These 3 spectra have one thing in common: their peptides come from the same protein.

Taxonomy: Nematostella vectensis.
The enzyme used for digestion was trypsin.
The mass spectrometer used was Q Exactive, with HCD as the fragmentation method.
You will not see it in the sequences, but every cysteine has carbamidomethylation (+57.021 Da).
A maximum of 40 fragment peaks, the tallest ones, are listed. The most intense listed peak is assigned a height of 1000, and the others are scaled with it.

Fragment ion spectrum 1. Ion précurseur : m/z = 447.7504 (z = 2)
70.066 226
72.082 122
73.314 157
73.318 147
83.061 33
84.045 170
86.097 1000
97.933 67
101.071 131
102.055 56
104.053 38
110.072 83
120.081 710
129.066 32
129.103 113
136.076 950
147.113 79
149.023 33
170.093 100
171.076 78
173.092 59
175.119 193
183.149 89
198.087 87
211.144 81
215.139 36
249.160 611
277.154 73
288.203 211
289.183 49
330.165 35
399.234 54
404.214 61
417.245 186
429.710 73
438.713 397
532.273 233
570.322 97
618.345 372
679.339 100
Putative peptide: YITIDAAK
Conf.: near certain, 98%
Marked peaks:
70.066 226 ?
72.082 122 ?
73.314 157 ?
73.318 147 ?
83.061 33 ?
84.045 170 ?
86.097 1000 L/I immonium
97.933 67 ?
101.071 131 ?
102.055 56 ?
104.053 38 ?
110.072 83 ?
120.081 710 ?
129.066 32 ?
129.103 113 y1-H2O
136.076 950 Y immonium
147.113 79 y1
149.023 33 ?
170.093 100 ?
171.076 78 ?
173.092 59 ?
175.119 193 ?
183.149 89 ?
198.087 87 ?
211.144 81 ?
215.139 36 int(IT)
249.160 611 a2
277.154 73 b2
288.203 211 ?
289.183 49 ?
330.165 35 int(TID)
399.234 54 ?
404.214 61 y4
417.245 186 ?
429.710 73 ?
438.713 397 ?
532.273 233 ?
570.322 97 ?
618.345 372 y6
679.339 100 ?

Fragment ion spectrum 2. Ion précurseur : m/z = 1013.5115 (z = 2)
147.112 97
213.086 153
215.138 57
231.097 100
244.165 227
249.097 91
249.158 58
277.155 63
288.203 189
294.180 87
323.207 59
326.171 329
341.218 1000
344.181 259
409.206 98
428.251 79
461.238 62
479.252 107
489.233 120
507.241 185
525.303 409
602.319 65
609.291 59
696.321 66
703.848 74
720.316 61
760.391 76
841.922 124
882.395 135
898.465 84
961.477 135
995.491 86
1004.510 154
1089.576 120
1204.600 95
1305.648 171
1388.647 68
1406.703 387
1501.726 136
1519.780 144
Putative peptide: ETLYITTDKYCIPSPPK
Conf.: near certain, 99%
Marked peaks:
147.112 97 y1
213.086 153 b2-H2O
215.138 57 int(TL)
231.097 100 b2
244.165 227 y2
249.097 91 ?
249.158 58 int(LY-CO)
277.155 63 int(LY)
288.203 189 ?
294.180 87 ?
323.207 59 y3-H2O
326.171 329 b3-H2O
341.218 1000 y3
344.181 259 b3
409.206 98 ?
428.251 79 y4
461.238 62 ?
479.252 107 a4
489.233 120 b4-H2O
507.241 185 b4
525.303 409 y5
602.319 65 b5-H2O
609.291 59 ?
696.321 66 ?
703.848 74 y12²⁺
720.316 61 ?
760.391 76 y13²⁺
841.922 124 y14²⁺
882.395 135 ?
898.465 84 y15²⁺
961.477 135 y8
995.491 86 ?
1004.510 154 precursor-H2O²⁺
1089.576 120 y9
1204.600 95 y10
1305.648 171 y11
1388.647 68 b11
1406.703 387 y12
1501.726 136 b12
1519.780 144 y13

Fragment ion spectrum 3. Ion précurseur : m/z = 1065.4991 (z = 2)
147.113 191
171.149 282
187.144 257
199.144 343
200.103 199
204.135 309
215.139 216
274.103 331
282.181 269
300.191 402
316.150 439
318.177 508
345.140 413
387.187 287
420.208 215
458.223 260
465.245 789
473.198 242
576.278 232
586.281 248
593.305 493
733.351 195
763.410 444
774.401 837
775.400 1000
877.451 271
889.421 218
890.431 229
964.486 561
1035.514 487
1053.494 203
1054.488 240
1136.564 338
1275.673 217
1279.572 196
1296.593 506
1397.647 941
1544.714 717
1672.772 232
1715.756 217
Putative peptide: LSDAAQFTCTASNGLQFNGK
Conf.: near certain, 99%
Marked peaks:
147.113 191 y1
171.149 282 ?
187.144 257 ?
199.144 343 ?
200.103 199 int(AQ)
204.135 309 y2
215.139 216 ?
274.103 331 int(SDA)
282.181 269 ?
300.191 402 ?
316.150 439 b3
318.177 508 y3
345.140 413 int(SDAA)
387.187 287 b4
420.208 215 ?
458.223 260 b5
465.245 789 y4
473.198 242 ?
576.278 232 y5-NH3
586.281 248 b6
593.305 493 y5
733.351 195 b7
763.410 444 y7
774.401 837 ?
775.400 1000 ?
877.451 271 y8
889.421 218 ?
890.431 229 ?
964.486 561 y9
1035.514 487 y10
1053.494 203 ?
1054.488 240 ?
1136.564 338 y11
1275.673 217 ?
1279.572 196 y12-NH3
1296.593 506 y12
1397.647 941 y13
1544.714 717 y14
1672.772 232 y15
1715.756 217 ?

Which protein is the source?
Uncharacterized protein (NEMVEDRAFT_v1g236748, A7RYG0).

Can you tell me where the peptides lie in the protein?
YITIDAAK (65-72), LSDAAQFTCTASNGLQFNGK (358-377), ETLYITTDKYCIPSPPK (562-578).

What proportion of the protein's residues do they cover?
The covered part amounts to 45 of 753 residues (6%).